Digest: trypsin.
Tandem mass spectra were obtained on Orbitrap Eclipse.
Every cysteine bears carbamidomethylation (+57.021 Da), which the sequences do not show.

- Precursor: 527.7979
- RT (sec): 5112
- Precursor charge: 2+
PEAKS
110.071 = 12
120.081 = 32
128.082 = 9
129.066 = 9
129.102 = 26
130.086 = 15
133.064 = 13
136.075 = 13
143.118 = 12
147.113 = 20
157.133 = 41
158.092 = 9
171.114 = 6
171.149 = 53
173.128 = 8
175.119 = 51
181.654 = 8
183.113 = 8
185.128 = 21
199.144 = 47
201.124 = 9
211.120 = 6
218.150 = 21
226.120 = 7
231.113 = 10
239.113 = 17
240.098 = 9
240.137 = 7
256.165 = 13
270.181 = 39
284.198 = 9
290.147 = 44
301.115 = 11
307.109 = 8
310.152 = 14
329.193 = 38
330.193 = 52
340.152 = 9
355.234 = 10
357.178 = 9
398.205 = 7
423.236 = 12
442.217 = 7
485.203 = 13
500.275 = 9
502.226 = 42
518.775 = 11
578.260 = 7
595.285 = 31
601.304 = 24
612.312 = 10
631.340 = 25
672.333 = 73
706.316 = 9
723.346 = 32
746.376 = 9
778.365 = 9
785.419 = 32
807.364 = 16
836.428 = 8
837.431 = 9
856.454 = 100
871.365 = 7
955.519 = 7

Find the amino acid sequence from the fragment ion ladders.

Charge 2+ and m/z 527.7979 put the neutral mass of the precursor at 1053.581 Da.

The y series is read from the C-terminus and starts from water plus a proton (19.018):
y1 175.119: +156.101 = R
y2 290.147: +115.028 = D
y4 502.226: +212.079 = possibly D + P
y5 601.304: +99.078 = V
y6 672.333: +71.029 = A
y7 785.419: +113.086 = L/I
y8 856.454: +71.035 = A
y9 955.519: +99.065 = V
End of the y ladder to MH+: 99.07 = V

The b series goes from the N-terminus, and its starting value is a proton (1.007):
b2 199.144: +198.137 = perhaps V + V
b3 270.181: +71.037 = A

These singly charged ions give only part of the sequence: VVALAV[212.079 Da]DR. L = Leu or Ile.

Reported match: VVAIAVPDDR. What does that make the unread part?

Gap 212.079 -> PD (212.080)
The peptide's calculated mass is 1053.582 Da.

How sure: 99%
Identified fragments: 175.12 [y1] | 290.15 [y2] | 502.23 [y4] | 601.30 [y5] | 672.33 [y6] | 785.42 [y7] | 856.45 [y8] | 955.52 [y9] | 199.14 [b2] | 270.18 [b3] | 158.09 [y1-NH3] | 485.20 [y4-NH3] | 171.15 [a2] | 143.12 [VA-CO internal] | 157.13 [AI-CO internal] | 171.11 [VA internal] | 185.13 [AI internal] | 256.17 [AIA internal] | 284.20 [VAI internal] | 355.23 [VAIA internal]